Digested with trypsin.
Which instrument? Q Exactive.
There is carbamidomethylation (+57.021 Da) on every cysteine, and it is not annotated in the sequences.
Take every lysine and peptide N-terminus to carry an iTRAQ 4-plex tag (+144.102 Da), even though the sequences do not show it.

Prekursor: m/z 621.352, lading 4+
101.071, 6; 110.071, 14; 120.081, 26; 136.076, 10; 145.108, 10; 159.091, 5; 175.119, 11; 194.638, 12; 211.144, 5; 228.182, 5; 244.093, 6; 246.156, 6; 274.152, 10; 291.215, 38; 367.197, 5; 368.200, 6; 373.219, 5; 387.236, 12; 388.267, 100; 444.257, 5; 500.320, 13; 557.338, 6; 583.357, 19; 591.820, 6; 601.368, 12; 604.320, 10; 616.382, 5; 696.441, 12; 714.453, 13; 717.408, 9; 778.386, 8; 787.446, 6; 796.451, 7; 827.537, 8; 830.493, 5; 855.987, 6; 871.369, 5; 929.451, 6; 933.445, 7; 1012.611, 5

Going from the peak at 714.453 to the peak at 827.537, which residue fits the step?
A gap of 113.084 fits leucine or isoleucine (L/I), residue mass 113.084.

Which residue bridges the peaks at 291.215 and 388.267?
The two peaks differ by 97.052; this matches proline (P), residue mass 97.053.

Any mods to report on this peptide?
Modifications to report: none.

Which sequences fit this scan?
EILTLLQGVHQGTGFQDIPK
Probability: 0.99

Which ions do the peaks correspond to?
291.22 -> y1 | 388.27 -> y2 | 194.64 -> y2²⁺ | 616.38 -> y4 | 274.15 -> b1 | 387.24 -> b2 | 500.32 -> b3 | 601.37 -> b4 | 714.45 -> b5 | 827.54 -> b6 | 1012.61 -> b8 | 796.45 -> b14²⁺ | 583.36 -> b4-H2O | 696.44 -> b5-H2O | 787.45 -> b14-H2O²⁺ | 246.16 -> a1 | 211.14 -> internal IP | 244.09 -> internal QD | 101.07 -> Q immonium | 110.07 -> H immonium | 120.08 -> F immonium | 145.11 -> whole tag

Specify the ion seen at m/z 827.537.
m/z 827.537 corresponds to b6, i.e. the first 6 residues (EILTLL), charge 1+.

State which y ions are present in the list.
y1, y2 and y4.

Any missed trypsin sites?
None present.

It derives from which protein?
Translin (Tsn, Q62348), residues 37 to 56.